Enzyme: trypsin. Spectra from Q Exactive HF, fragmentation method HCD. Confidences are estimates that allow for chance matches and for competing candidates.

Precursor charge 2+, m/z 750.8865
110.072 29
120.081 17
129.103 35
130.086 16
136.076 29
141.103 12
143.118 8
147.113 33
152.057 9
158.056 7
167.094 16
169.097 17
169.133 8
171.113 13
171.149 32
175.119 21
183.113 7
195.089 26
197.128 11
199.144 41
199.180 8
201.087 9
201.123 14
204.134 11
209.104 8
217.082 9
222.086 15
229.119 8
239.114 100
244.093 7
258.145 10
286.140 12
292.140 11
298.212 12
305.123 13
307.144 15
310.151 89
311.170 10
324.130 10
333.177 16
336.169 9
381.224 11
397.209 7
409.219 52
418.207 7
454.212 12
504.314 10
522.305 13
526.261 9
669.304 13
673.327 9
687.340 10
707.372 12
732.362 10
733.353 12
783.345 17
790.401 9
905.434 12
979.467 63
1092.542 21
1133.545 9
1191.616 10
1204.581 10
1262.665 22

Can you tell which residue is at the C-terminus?
Lysine (K)

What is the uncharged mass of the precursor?
1499.758 Da, calculated as (m/z − 1.00728) × 2.

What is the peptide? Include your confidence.
THAVLPVNSQFC[Carbamidomethyl]K
P(correct): 99%
Alternative assignments: none

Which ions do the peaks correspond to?
| m/z | ion |
|---|---|
| 110.07 | immonium H |
| 120.08 | immonium F |
| 129.10 | y1-H2O |
| 130.09 | y1-NH3 |
| 143.12 | internal AV-CO |
| 147.11 | y1 |
| 169.13 | internal PV-CO |
| 171.11 | internal AV |
| 197.13 | internal PV |
| 209.10 | internal HA |
| 239.11 | b2 |
| 292.14 | b3-H2O |
| 307.14 | y2 |
| 310.15 | b3 |
| 311.17 | internal PVN |
| 381.22 | a4 |
| 409.22 | b4 |
| 454.21 | y3 |
| 522.31 | b5 |
| 526.26 | internal PVNSQ |
| 669.30 | y5 |
| 673.33 | internal PVNSQF |
| 783.35 | y6 |
| 979.47 | y8 |
| 1092.54 | y9 |
| 1191.62 | y10 |
| 1262.67 | y11 |
Another precursor seems to contribute: VVVADLDSGNAAATAK/2 at m/z 751.40, with b2 199.14, b3 298.21, y9 790.40, y10 905.43, y12 1133.55, y13 1204.58